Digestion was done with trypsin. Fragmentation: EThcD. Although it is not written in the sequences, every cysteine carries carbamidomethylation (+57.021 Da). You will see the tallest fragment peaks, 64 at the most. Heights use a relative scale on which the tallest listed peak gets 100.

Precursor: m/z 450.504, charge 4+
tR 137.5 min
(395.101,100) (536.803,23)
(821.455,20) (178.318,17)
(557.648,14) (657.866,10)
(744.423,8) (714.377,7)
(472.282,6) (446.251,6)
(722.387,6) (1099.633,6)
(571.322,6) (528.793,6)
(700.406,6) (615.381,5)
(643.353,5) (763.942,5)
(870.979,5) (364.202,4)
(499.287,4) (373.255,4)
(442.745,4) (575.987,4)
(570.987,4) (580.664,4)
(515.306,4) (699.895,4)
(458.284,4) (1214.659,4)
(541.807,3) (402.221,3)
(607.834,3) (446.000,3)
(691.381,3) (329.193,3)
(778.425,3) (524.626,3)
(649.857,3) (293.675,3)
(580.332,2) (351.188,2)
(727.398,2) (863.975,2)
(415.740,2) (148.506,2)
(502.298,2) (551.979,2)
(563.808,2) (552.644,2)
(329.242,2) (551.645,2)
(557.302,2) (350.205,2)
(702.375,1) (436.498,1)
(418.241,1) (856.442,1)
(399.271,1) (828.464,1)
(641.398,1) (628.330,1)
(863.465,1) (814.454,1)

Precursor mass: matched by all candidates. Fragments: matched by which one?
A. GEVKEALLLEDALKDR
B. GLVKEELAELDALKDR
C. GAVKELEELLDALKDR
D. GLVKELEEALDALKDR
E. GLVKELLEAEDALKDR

It is C, GAVKELEELLDALKDR.

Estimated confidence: 0.99
Assigned peaks: y9++ 536.803, c15++ 821.455, y14+++ 557.648, y11++ 657.866, c7+ 744.423, z12++ 714.377, y8++ 472.282, precursor-NH3++++ 446.251, y12++ 722.387, c10+ 1099.633, z9++ 528.793, c6+ 615.381, c12++ 643.353, c14++ 763.942, b7++ 364.202, c4+ 373.255, z15+++ 575.987, z4+ 515.306, c13++ 699.895, c11+ 1214.659, b10++ 541.807, z3+ 402.221, c11++ 607.834, precursor-H2O++++ 446.000, b13++ 691.381, z13++ 778.425, y13+++ 524.626, z11++ 649.857, z5++ 293.675, z6++ 351.188, b7+ 727.398, y7++ 415.740, c5+ 502.298, z6+H+ 702.375, y3+ 418.241, b8+ 856.442, z7+ 814.454